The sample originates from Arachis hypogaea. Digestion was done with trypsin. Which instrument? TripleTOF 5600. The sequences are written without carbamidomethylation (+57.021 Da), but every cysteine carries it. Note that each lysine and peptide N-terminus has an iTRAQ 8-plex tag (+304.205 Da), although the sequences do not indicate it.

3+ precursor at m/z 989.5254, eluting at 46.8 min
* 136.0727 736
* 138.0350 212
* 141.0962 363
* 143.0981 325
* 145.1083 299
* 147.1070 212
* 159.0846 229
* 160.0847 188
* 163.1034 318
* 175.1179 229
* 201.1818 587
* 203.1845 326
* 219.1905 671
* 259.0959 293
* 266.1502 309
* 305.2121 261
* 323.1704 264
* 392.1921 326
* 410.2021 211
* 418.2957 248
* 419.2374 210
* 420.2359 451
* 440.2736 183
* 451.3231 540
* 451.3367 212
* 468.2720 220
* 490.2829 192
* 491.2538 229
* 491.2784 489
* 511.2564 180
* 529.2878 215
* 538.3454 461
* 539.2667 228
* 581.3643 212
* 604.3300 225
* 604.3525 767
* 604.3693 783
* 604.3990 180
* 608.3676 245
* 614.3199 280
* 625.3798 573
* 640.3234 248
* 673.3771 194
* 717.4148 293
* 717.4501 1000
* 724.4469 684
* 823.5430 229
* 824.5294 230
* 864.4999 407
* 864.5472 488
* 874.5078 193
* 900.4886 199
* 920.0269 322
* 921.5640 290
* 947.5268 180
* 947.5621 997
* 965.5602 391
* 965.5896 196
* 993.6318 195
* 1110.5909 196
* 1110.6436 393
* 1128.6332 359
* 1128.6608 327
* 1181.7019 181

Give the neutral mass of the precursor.
The expression (m/z − 1.00728) × 3 evaluates to 2965.554 Da.

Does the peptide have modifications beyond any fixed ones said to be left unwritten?
Negative.

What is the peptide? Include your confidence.
  DAILFTYPPAGSFTSTGLVVSSK (confidence 99%)

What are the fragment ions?
717.4501 b4
947.5621 b6-H2O
604.3525 b3
724.4469 y4
625.3798 y3
451.3231 y1
491.2784 b2
538.3454 y2
420.2359 b1
864.4999 b5
965.5602 b6
1128.6332 b7
920.0269 y16^2
266.1502 internal PPA
323.1704 internal PPAG
305.2121 intact tag
608.3676 y3-NH3
410.2021 internal PPAGS
993.6318 y7
1181.7019 y9

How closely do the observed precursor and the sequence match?
A theoretical m/z of 989.5493 puts the error at -24.2 ppm.

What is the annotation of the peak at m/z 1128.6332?
Peak m/z 1128.6332 -> b7: the first 7 residues (DAILFTY), charge 1+.

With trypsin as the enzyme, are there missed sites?
No site was missed.

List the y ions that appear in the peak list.
y1, y2, y3, y4, y7, y9 and y16.